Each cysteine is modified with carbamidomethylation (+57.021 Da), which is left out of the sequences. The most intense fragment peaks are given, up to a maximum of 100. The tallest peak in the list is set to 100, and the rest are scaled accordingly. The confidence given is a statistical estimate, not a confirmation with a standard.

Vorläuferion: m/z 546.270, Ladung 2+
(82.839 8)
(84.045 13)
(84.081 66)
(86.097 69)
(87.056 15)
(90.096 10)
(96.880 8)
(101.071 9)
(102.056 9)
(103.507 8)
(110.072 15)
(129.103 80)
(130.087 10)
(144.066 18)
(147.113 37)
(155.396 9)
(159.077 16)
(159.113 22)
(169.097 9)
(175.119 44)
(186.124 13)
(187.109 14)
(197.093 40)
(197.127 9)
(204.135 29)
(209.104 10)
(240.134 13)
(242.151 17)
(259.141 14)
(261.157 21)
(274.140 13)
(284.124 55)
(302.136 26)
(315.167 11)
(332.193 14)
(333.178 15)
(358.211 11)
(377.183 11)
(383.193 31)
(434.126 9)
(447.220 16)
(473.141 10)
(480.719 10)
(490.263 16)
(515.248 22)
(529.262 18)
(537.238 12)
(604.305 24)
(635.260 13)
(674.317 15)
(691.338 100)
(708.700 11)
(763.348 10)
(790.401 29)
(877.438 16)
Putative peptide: (ac)-TASVSNTQNK
How sure: confident, 99%
PTMs: acetylation on the N-terminus
Chemical formula: C43H74N14O19
Calculated mass: 1090.5255 Da
Share of listed intensity explained: 55%
Bond coverage: 8 of 9
Species: Saccharomyces cerevisiae
Measured neutral mass: 1090.525 Da
Annotation: [(84.045, "Imm-Q-NH3"), (84.081, "Imm-K-NH3"), (87.056, "Imm-N"), (101.071, "Imm-Q"), (129.103, "y1-H2O"), (130.087, "y1-NH3"), (144.066, "b1"), (147.113, "y1"), (187.109, "a2"), (197.093, "b2-H2O"), (261.157, "y2"), (274.140, "a3"), (284.124, "b3-H2O"), (302.136, "b3"), (383.193, "b4-H2O"), (490.263, "y4"), (604.305, "y5"), (674.317, "y6-NH3"), (691.338, "y6"), (790.401, "y7"), (877.438, "y8")]

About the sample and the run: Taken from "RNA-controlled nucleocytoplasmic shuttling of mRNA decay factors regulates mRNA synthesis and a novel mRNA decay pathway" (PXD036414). Organism(s): Saccharomyces cerevisiae. FLAG-tagged Xrn1 interactome affinity purified from yeast, separated by SDS-PAGE, in-gel trypsin digestion, LC-MS/MS on Q Exactive. Recorded for this sample: treatment: anti-FLAG pull-down (bait Xrn1-FLAG); extract: SDS-PAGE in-gel tryptic digest. Digestion of the proteins employed trypsin. Precursors were fragmented using HCD; instrument: Q Exactive.